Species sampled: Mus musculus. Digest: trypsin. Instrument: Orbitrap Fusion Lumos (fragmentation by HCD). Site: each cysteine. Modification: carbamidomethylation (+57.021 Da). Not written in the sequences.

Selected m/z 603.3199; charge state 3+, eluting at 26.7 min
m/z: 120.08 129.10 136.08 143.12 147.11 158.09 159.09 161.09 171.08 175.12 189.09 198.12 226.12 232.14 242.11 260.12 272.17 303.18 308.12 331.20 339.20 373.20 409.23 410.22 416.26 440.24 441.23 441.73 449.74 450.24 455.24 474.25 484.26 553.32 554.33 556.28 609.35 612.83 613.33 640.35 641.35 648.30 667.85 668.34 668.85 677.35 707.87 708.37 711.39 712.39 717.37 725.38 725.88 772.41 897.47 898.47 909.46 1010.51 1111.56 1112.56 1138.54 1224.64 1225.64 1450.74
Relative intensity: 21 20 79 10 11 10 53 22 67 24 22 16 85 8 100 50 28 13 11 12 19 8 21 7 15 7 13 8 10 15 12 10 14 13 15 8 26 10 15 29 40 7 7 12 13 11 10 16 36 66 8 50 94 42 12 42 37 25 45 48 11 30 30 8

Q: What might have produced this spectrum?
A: {"TSAVPQITTHYTVHPR": "secure"}

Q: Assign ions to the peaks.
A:
136.08  immonium Y
158.09  y1-NH3
161.09  a2
171.08  b2-H2O
175.12  y1
189.09  b2
198.12  PQ-CO internal
226.12  PQ internal
242.11  b3-H2O
260.12  b3
272.17  y2
339.20  PQI internal
409.23  y3
455.24  y7++
556.28  y9++
609.35  y5
612.83  y10++
667.85  y11-H2O++
668.34  y11-NH3++
668.85  y11-NH3++ M+1
725.38  y12++
772.41  y6
909.46  y7
1010.51  y8
1111.56  y9
1112.56  y9 M+1
1224.64  y10
1225.64  y10 M+1